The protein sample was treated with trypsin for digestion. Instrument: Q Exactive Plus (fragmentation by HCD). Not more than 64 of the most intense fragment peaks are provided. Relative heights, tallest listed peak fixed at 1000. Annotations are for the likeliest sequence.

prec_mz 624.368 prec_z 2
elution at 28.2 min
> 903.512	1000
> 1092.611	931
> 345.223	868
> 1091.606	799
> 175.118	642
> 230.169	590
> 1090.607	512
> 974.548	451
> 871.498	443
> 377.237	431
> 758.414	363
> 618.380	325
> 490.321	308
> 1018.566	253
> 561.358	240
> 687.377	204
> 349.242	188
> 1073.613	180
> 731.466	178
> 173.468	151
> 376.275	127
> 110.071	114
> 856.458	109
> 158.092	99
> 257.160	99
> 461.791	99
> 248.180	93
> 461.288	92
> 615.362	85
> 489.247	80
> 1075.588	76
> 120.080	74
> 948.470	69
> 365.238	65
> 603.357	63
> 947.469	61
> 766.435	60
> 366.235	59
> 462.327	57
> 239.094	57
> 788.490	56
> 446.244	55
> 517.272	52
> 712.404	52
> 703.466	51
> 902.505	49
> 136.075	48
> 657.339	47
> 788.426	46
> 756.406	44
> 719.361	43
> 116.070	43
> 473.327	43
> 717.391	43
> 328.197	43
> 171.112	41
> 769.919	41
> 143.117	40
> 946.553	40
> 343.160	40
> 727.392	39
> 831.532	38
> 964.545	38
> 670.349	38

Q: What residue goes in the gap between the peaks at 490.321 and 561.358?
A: Gap 71.037: alanine (A), residue mass 71.037.

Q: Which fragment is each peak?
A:
- immonium F, 120.080
- internal-GL-CO, 143.117
- y1-NH3, 158.092
- internal-GL, 171.112
- y1, 175.118
- cleaved tag, 230.169
- y2-NH3, 257.160
- y3-NH3, 328.197
- internal-GLGD, 343.160
- y3, 345.223
- a1, 349.242
- b1, 377.237
- a2, 462.327
- b2, 490.321
- y5, 517.272
- b3, 561.358
- prec-H2O^2, 615.362
- b4, 618.380
- y7-NH3, 670.349
- y7, 687.377
- a5, 703.466
- b5, 731.466
- y8, 758.414
- b6, 788.490
- y9, 871.498
- b7, 903.512
- a8, 946.553
- b8, 974.548
- b9, 1073.613

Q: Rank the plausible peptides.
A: (tmt)-FLAGLGDAVR
Estimated confidence: 0.99
Runners-up: n/a